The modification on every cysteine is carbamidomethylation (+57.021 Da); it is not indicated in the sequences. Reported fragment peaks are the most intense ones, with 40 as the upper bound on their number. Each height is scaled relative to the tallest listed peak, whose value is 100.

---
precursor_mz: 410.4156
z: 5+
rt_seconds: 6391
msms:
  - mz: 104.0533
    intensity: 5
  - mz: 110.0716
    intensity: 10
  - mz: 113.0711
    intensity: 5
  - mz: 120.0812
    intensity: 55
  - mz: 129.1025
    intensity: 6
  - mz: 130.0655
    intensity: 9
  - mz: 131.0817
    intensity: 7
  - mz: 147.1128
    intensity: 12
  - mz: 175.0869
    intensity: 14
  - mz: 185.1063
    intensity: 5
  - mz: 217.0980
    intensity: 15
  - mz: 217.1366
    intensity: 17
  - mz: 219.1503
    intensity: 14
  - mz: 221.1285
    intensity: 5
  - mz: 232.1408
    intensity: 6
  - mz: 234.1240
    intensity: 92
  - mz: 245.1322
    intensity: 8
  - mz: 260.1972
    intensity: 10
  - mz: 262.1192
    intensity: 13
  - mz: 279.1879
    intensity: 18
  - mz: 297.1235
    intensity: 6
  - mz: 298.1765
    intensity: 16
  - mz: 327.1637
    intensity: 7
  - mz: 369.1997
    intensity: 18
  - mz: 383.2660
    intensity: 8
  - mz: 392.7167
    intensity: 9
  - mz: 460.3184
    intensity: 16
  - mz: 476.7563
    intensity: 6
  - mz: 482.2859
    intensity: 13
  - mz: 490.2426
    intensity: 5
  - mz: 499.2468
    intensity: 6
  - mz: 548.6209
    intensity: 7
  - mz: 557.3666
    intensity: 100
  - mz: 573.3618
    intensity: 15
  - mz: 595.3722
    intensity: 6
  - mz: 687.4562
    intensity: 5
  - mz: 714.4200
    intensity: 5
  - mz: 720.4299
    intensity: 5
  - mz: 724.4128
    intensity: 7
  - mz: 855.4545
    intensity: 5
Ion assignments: 232.1408 (y2 +GR); 369.1997 (y3 +H); 185.1063 (y3 2+); 482.2859 (y4 +L); 595.3722 (y5 +I); 724.4128 (y6 +E); 855.4545 (y7 +M); 476.7563 (y8 2+ +P); 548.6209 (y14 3+); 499.2468 (b9 2+); 490.2426 (b9-H2O 2+); 131.0817 (a2); 104.0533 (immonium M); 110.0716 (immonium H); 120.0812 (immonium F)
ID: GTFVHSRPDVPMEILHGR [0.99]
Modified residues: none; Formula: C90H142N28O25S; Theoretical neutral mass: 2047.0422 Da; Matched intensity: 27%; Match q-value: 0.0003; Protein: Guanine deaminase (GDA, A0A8V0YVA5); Protein positions: 15-32; Species: Gallus gallus; Neutral mass: 2047.042 Da; Residues the ladder does not order: G1-V4, H5-D9, G17-R18

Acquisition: Sample conditions: organism: Gallus gallus; fraction: high-pH fraction 7. Enzyme used for proteolysis: trypsin. Instrument and fragmentation method: Q Exactive, HCD.